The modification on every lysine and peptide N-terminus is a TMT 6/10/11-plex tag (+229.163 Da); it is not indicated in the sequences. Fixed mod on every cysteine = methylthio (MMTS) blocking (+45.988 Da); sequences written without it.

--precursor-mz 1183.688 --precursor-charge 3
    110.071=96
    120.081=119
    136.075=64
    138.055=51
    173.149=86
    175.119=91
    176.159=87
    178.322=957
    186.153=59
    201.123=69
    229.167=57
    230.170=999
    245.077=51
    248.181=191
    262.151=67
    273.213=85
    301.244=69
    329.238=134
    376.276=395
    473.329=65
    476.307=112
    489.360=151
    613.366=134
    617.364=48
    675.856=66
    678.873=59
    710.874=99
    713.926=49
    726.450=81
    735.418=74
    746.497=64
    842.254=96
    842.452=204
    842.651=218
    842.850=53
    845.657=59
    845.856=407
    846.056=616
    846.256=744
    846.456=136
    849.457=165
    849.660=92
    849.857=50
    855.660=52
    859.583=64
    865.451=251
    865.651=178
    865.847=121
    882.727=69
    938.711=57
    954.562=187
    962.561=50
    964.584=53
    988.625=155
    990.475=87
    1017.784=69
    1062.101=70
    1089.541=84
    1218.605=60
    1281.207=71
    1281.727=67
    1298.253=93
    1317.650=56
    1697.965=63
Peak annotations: 376.276 y1, 489.360 y2, 746.497 y5, 859.583 y6, 988.625 y7, 1062.101 y15^2, 1298.253 y17^2, 329.238 b1, 476.307 b2, 613.366 b3, 726.450 b4, 954.562 b6, 713.926 b8^2, 964.584 b11^2, 1281.207 b16^2, 301.244 a1, 110.071 immonium H, 120.081 immonium F, 230.170 tag ion
Leading candidate: VFHILDKDKSGFIEEDELGSILK
Conf.: confident
Could also be: none
Mods: only the fixed ones; Elemental formula: C152[13C]16H270N32[15N]4O46; Theoretical neutral mass: 3548.0313 Da; Bond coverage: 12 of 22; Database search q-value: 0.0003; Protein match: Parvalbumin alpha (Pvalb, P32848); Residues the ladder does not order: L5-D6, K7-D8, K9-G11, F12-D16, G19-I21

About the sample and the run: Sample origin: Mus musculus. The sample: strain: C57BL/6J; material: quadriceps muscle; extract: TiO2 phosphopeptide enrichment (acetyl-lysine flow-through); sex: male; mixed groups: young, aged, aged + Corylin, pooled reference. The digesting enzyme was trypsin. Spectrometer: Orbitrap Fusion Lumos.